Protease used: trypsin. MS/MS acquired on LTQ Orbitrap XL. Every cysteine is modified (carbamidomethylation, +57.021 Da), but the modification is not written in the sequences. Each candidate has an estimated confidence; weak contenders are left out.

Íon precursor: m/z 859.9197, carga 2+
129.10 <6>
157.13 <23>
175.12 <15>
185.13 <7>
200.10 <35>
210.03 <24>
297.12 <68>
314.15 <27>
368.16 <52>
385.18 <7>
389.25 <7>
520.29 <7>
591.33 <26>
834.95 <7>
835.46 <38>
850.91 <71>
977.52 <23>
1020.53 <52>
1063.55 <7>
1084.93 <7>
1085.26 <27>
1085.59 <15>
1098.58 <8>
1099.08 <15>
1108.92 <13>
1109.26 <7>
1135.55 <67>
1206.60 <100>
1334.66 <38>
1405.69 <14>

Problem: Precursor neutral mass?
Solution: Subtract 1.00728 from the m/z and multiply the result by 2: 1717.825 Da.

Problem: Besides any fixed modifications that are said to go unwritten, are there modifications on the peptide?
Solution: No modifications to list.

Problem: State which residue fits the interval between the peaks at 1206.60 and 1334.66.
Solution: Spacing 128.06 -> glutamine (Q), residue mass 128.06.

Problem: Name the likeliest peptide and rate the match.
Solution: QANAQADGQMLAMLTR [99%]

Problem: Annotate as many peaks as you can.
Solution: [(157.13, "int LA-CO"), (175.12, "y1"), (185.13, "int LA"), (200.10, "b2"), (297.12, "b3-NH3"), (314.15, "b3"), (368.16, "b4-NH3"), (385.18, "b4"), (389.25, "y3"), (520.29, "y4"), (591.33, "y5"), (835.46, "y7"), (850.91, "precursor-H2O^2"), (1020.53, "y9"), (1135.55, "y10"), (1206.60, "y11"), (1334.66, "y12"), (1405.69, "y13")]